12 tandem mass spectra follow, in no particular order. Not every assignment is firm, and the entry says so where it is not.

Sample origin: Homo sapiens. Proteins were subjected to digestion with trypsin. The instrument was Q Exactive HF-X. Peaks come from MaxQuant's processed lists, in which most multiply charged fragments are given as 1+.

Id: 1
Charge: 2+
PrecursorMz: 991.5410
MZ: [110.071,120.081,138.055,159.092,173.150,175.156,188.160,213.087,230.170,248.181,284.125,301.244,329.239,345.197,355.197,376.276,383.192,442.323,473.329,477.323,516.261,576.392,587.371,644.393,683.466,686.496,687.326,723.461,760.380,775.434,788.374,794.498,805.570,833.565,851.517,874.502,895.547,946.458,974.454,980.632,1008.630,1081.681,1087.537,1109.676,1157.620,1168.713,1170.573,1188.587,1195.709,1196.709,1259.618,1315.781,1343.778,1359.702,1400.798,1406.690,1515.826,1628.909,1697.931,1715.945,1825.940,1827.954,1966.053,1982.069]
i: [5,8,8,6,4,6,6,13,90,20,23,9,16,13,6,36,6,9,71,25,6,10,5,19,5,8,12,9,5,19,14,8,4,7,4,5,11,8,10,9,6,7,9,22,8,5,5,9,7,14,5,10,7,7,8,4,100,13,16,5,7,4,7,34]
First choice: (tmt)-DGNGNTWLTAFVTK(tmt) - 0.99
Formula: C84[13C]8H142N20[15N]2O26
Precursor error: -0.0 ppm
Share of listed intensity explained: 39%
Order not shown by the fragments: G2-N3, G4-N5
Assigned peaks:
230.170  tag ion
376.276  y1
1982.069  prec
477.323  y2
788.374  b6
345.197  b1
687.326  b5
895.547  y6
974.454  b7
576.392  y3
723.461  y4
1087.537  b8
1188.587  b9
794.498  y5
946.458  a7
120.081  imm(F)
516.261  b3
1008.630  y7
159.092  imm(W)
760.380  a6
1259.618  b10
1170.573  b9-H2O
1406.690  b11

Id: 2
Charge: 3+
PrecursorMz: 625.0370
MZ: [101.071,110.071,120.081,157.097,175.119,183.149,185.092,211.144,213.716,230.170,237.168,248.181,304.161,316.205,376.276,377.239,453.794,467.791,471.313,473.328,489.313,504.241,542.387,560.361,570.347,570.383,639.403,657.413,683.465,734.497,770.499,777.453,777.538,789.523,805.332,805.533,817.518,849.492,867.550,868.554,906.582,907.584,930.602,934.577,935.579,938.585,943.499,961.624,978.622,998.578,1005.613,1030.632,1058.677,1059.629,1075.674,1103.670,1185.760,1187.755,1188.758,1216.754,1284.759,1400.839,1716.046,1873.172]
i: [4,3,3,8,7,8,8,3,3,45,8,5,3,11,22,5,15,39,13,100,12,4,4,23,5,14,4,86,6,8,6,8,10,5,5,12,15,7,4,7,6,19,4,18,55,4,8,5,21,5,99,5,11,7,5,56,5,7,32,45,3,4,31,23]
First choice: (tmt)-K(tmt)TEIPEQFGPIR - 0.90
Formula: C80[13C]8H143N19[15N]2O23
Precursor error: +0.9 ppm
Share of listed intensity explained: 9%
Order not shown by the fragments: K1-E3, P5-Q7, F8-I11
Assigned peaks:
230.170  tag ion
817.518  b3
943.499  y8
175.119  y1
789.523  a3
930.602  b4
101.071  imm(Q)
120.081  imm(F)
1284.759  b7

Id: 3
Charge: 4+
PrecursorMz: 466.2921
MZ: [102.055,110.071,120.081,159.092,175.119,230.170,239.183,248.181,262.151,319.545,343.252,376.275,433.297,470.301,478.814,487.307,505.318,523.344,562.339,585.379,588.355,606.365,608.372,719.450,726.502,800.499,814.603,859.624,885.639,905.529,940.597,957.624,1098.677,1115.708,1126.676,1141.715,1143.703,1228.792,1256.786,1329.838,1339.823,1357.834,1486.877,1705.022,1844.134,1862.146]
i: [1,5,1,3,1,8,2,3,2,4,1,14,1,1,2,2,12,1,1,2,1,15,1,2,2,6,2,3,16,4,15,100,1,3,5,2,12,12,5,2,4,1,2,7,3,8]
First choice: (tmt)-RK(tmt)VDWLTEK(tmt) - 0.99
Formula: C77[13C]12H147N18[15N]3O21
Precursor error: -0.1 ppm
Share of listed intensity explained: 78%
Order not shown by the fragments: R1-D4
Assigned peaks:
957.624  b4
940.597  b4-NH3
606.365  y3
376.275  y1
505.318  y2
1228.792  a6
1143.703  b5
230.170  tag ion
1862.146  prec
1126.676  b5-NH3
1256.786  b6
905.529  y5
1339.823  b7-H2O
1115.708  a5
159.092  imm(W)
487.307  y2-H2O
814.603  a3
719.450  y4
726.502  b2-NH3
1486.877  b8
1329.838  a7
588.355  y3-H2O
1357.834  b7
102.055  imm(E)

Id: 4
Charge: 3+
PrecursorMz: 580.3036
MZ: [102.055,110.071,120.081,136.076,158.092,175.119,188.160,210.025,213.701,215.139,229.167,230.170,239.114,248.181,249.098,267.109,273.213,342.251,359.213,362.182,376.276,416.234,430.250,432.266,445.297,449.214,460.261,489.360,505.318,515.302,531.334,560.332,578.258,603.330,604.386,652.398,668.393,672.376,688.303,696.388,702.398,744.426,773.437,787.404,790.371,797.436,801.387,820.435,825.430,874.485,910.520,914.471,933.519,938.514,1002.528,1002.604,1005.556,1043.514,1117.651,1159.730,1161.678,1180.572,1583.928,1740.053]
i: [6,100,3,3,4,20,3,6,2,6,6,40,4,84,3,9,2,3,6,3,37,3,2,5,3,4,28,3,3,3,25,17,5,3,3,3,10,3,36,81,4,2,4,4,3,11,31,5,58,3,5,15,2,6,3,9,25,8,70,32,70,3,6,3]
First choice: (tmt)-DLQQEAETYRTR - 0.65
Assigned peaks:
696.388  y5
825.430  y6
230.170  tag ion
175.119  y1
914.471  b6
1043.514  b7
102.055  imm(E)
432.266  y3
158.092  y1-NH3
136.076  imm(Y)

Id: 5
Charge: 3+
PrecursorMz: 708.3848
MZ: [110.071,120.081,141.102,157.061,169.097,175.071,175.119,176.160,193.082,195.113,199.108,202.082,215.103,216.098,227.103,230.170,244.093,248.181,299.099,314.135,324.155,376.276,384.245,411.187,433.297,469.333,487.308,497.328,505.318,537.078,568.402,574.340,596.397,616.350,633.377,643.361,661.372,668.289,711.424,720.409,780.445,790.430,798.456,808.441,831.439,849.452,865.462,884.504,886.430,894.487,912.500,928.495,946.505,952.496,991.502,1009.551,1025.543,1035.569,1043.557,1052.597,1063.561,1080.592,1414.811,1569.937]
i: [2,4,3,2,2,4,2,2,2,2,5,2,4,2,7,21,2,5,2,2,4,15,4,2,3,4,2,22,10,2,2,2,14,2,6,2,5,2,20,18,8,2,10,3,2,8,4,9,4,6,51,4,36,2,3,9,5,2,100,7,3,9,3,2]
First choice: (tmt)-PGLVDSNPAPPESQEK(tmt) - 0.99
Formula: C87[13C]8H153N21[15N]2O31
Precursor error: +0.6 ppm
Share of listed intensity explained: 87%
Order not shown by the fragments: P1-G2
Assigned peaks:
1043.557  y7
912.500  b7
946.505  y6
497.328  b3
230.170  tag ion
711.424  b5
720.409  y4
376.276  y1
596.397  b4
505.318  y2
798.456  b6
1080.592  b9
1009.551  b8
884.504  a7
849.452  y5
780.445  b6-H2O
227.103  int(PE)
1052.597  a9
633.377  y3
894.487  b7-H2O
199.108  int(PE-CO)
1025.543  y7-H2O
384.245  b2
469.333  a3
324.155  int(PPE)
928.495  y6-H2O
215.103  int(VD)
141.102  int(PA-CO)
1063.561  b9-NH3
202.082  int(SN)
195.113  int(PP)
487.308  y2-H2O
616.350  y3-NH3
314.135  int(PES)
831.439  y5-H2O
169.097  int(PA)
411.187  int(PPES)
668.289  int(PPESQE)
216.098  int(SQ)
568.402  a4

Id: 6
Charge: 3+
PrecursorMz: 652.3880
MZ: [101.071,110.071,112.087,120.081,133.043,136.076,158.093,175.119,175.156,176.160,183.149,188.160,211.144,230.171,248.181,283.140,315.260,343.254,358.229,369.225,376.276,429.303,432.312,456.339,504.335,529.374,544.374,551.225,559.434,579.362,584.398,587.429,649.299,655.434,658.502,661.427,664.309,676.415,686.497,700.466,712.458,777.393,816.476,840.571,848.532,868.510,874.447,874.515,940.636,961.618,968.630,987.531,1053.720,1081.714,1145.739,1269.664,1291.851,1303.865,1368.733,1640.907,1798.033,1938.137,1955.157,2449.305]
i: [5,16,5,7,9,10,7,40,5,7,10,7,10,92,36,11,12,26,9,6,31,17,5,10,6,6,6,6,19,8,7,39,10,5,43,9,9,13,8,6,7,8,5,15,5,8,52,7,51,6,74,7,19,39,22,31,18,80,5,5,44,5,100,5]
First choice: (tmt)-K(tmt)VPGQLPLLC(cam)SER - 0.99
Formula: C81[13C]8H153N21[15N]2O23S
Precursor error: -0.9 ppm
Share of listed intensity explained: 59%
Order not shown by the fragments: P3-G4, C10-E12
Assigned peaks:
1955.157  prec
230.171  tag ion
968.630  b5
874.447  y7
940.636  a5
658.502  a2
175.119  y1
1081.714  b6
587.429  b1
1269.664  y11
1053.720  a6
559.434  a1
1291.851  b8
840.571  b4
283.140  int(PGQ)
664.309  y5
133.043  imm(C(cam))
686.497  b2
777.393  y6
987.531  y8
158.093  y1-NH3
551.225  y4
101.071  imm(Q)
112.087  imm(R-NH3)
1368.733  y12

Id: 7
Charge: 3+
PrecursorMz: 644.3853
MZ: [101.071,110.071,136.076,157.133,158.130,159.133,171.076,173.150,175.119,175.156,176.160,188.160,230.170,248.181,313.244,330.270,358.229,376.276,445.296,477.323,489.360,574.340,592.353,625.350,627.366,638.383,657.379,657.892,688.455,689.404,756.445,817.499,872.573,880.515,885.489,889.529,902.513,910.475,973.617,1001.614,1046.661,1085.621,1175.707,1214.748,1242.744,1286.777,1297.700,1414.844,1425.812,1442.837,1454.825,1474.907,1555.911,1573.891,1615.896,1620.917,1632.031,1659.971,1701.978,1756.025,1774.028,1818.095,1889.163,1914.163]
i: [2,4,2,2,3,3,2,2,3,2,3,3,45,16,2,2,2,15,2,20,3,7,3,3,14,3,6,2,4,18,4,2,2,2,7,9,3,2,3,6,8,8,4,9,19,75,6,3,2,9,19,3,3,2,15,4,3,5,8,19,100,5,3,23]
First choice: (ac)-AGEK(tmt)VEK(tmt)PDTK(tmt) - 0.99
Formula: C77[13C]12H150N17[15N]3O26
Precursor error: -0.2 ppm
Share of listed intensity explained: 33%
Order not shown by the fragments: none
Assigned peaks:
230.170  tag ion
477.323  y2
1454.825  b9
1242.744  b7
689.404  y4
376.276  y1
1214.748  a7
1046.661  y5
574.340  y3-H2O
885.489  b6
657.379  b4
1818.095  y10
1175.707  y6
756.445  b5
592.353  y3
1632.031  y8
638.383  prec-H2O(3+)
171.076  b2

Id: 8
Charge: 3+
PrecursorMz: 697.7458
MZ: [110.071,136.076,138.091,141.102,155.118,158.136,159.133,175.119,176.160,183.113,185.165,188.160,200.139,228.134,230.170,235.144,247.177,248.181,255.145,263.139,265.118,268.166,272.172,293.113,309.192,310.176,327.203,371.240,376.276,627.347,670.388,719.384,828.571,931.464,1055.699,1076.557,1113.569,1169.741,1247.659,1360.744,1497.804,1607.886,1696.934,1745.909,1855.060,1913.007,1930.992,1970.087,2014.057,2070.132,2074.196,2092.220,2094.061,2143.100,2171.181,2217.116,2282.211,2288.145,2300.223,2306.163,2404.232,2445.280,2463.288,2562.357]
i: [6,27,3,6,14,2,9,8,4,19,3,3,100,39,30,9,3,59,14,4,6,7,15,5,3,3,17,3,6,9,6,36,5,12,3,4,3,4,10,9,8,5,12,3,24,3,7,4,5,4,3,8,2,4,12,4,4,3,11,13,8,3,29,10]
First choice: (tmt)-K(tmt)IQINNAENTMK(tmt) - 0.90
Formula: C82[13C]12H162N21[15N]3O26S
Precursor error: +1.4 ppm
Share of listed intensity explained: 7%
Order not shown by the fragments: K1-Q3, I4-N5, A7-M11
Assigned peaks:
230.170  tag ion
376.276  y1
828.571  b3
1169.741  b6
1055.699  b5

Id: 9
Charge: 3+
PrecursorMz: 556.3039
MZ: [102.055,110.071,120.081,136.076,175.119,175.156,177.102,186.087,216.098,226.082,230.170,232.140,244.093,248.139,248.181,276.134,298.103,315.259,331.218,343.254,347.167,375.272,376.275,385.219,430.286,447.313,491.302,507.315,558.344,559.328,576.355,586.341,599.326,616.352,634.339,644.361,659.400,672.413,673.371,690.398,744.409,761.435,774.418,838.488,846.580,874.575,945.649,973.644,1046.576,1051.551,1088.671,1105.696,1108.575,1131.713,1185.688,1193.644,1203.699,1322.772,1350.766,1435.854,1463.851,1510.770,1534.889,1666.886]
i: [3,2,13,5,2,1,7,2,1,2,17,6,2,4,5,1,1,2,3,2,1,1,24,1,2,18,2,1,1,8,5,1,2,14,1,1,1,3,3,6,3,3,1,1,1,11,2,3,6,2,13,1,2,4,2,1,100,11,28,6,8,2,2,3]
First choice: (tmt)-ITDLYTDLRDGR - 0.90
Formula: C69[13C]4H120N19[15N]O24
Precursor error: +0.6 ppm
Share of listed intensity explained: 18%
Order not shown by the fragments: T2-D3, Y5-D7, L8-R9
Assigned peaks:
230.170  tag ion
616.352  y5
559.328  b3
232.140  y2
136.076  imm(Y)
672.413  b4
1666.886  prec
175.119  y1
343.254  b1
1108.575  y9
315.259  a1
1051.551  b7
599.326  y5-NH3
347.167  y3

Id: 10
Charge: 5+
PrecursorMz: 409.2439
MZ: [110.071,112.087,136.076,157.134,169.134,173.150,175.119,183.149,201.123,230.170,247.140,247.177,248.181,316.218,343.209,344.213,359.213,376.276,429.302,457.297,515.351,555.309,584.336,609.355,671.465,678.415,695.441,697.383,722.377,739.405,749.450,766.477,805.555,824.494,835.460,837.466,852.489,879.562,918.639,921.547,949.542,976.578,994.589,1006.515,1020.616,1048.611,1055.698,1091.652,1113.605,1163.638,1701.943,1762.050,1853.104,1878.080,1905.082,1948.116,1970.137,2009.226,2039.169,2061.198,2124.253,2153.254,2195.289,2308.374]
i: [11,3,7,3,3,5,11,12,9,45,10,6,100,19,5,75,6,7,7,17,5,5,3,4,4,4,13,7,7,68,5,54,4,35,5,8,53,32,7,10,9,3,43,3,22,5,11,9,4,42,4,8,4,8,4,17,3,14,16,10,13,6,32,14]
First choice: (tmt)-ESHRLPVDIAYK(tmt)R - 0.99
Formula: C86[13C]8H154N24[15N]2O24
Precursor error: -0.4 ppm
Share of listed intensity explained: 51%
Order not shown by the fragments: S2-R4, Y11-K12
Assigned peaks:
739.405  b4
766.477  y4
852.489  b5
230.170  tag ion
994.589  y6
1163.638  b8
824.494  a5
879.562  y5
1020.616  a7
695.441  y3
175.119  y1
110.071  imm(H)
921.547  a6
247.140  b4(3+)
949.542  b6
136.076  imm(Y)
722.377  b4-NH3
359.213  b1
1048.611  b7
835.460  b5-NH3
555.309  a3
749.450  y4-NH3
515.351  y2-NH3
678.415  y3-NH3
112.087  imm(R-NH3)
976.578  y6-H2O

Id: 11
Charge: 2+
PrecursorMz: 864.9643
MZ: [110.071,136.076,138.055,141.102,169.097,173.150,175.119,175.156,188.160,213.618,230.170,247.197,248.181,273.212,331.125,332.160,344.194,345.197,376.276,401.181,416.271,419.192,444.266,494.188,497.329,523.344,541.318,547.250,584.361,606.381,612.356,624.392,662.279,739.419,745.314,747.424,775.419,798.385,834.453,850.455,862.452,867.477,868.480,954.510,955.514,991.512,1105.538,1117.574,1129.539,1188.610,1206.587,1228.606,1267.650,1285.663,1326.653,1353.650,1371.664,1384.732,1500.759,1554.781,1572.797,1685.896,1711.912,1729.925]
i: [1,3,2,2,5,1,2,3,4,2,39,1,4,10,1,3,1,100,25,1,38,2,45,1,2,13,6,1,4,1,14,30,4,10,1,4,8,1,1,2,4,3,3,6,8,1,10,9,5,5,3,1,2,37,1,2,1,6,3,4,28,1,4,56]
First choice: (tmt)-DVPAYSQDTFK(tmt) - 0.99
Formula: C73[13C]8H123N15[15N]2O24
Precursor error: +0.3 ppm
Share of listed intensity explained: 74%
Order not shown by the fragments: none
Assigned peaks:
345.197  b1
444.266  b2
230.170  tag ion
416.271  a2
1285.663  y9
624.392  y3
376.276  y1
612.356  b4
523.344  y2
739.419  y4
1105.538  b8
1117.574  y7
775.419  b5
954.510  y6
1384.732  y10
541.318  b3
169.097  int(PA)
1188.610  y8
747.424  a5
584.361  a4
662.279  int(PAYSQD)
862.452  b6
332.160  int(PAY)
136.076  imm(Y)
1206.587  b9
867.477  y5
141.102  int(PA-CO)
1267.650  y9-H2O
850.455  y5-NH3
1353.650  b10
419.192  int(PAYS)
494.188  int(YSQD)
547.250  int(PAYSQ)
331.125  int(SQD)
834.453  a6
606.381  y3-H2O

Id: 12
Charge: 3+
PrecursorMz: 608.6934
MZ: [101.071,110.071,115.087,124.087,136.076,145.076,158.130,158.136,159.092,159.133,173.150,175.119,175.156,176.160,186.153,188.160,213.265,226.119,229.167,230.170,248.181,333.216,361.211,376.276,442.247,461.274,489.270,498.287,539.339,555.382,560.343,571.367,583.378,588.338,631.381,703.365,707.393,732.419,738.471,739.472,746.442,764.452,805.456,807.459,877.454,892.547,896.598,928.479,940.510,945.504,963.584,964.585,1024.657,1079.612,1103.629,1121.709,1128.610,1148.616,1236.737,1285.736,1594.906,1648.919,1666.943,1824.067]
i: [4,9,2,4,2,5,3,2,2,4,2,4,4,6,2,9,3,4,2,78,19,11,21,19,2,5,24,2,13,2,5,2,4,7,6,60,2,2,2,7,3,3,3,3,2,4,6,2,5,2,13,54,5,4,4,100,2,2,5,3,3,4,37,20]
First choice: (tmt)-MQVDPQK(tmt)YK(tmt) - 0.99
Formula: C74[13C]12H141N16[15N]3O21S
Precursor error: -0.0 ppm
Share of listed intensity explained: 61%
Order not shown by the fragments: none
Assigned peaks:
1121.709  y5
230.170  tag ion
703.365  b4
489.270  b2
361.211  b1
1824.067  prec
376.276  y1
539.339  y2
333.216  a1
588.338  b3
896.598  y3
560.343  a3
461.274  a2
1024.657  y4
1236.737  y6
101.071  imm(Q)
226.119  int(PQ)
583.378  int(PQK(tmt))
1285.736  b7
746.442  int(PQK(tmt)Y)
136.076  imm(Y)
928.479  b6